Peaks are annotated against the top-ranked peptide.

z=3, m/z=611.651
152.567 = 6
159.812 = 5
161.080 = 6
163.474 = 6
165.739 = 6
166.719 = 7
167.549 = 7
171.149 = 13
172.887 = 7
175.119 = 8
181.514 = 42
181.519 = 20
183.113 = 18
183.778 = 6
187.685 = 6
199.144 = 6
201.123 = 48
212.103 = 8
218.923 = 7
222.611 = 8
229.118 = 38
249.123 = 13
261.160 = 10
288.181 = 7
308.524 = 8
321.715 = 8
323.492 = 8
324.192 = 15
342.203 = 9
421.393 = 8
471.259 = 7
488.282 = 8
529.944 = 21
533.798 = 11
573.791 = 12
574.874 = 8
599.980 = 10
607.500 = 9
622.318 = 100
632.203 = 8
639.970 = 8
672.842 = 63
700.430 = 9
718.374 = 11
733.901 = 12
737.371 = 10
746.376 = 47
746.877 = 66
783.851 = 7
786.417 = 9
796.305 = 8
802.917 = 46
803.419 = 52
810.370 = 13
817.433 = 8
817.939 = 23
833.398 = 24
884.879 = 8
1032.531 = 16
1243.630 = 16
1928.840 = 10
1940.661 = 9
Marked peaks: 622.318 = y11++, 746.877 = y13++ isotope, 672.842 = y12++, 803.419 = y14++ isotope, 201.123 = a2, 746.376 = y13++, 802.917 = y14++, 229.118 = b2, 833.398 = y7, 1032.531 = y9, 1243.630 = y11, 324.192 = b3-H2O, 249.123 = int(FT), 573.791 = y10++, 718.374 = y6, 261.160 = int(IF), 737.371 = y13-H2O++, 342.203 = b3, 212.103 = int(PN), 175.119 = y1, 488.282 = y4, 471.259 = b4-H2O
Hits:
- EVIFTPNAKDTEEIAR	0.99
PTMs: none | Formula: C80H129N21O28 | Intensity explained: 61% | Bonds covered: 10 of 15 | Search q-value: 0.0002 | Protein: Globin (CHLRE_16g661300v5, A0A2K3CTJ6) | Location: 168-183 | Precursor neutral mass: 1831.931 Da

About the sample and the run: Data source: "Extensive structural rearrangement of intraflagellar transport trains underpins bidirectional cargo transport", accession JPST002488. The sample comes from Chlamydomonas reinhardtii. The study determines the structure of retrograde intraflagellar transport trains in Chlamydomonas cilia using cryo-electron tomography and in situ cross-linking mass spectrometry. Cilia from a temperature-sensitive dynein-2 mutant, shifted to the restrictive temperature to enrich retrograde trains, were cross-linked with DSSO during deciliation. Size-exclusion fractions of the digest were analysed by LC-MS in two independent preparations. The sample: strain: CC-4422 (dhc1b-3, mt+); genotype: dhc1b-3 temperature-sensitive dynein-2 heavy chain mutant; material: cilia; treatment: 34 °C for 10 hours, in situ DSSO cross-linking; medium: Tris-acetate-phosphate (TAP); extract: DSSO cross-linked peptides, size exclusion chromatography fraction; fraction: SEC C4. Peptides were generated by digestion with trypsin. Acquired on Orbitrap Eclipse.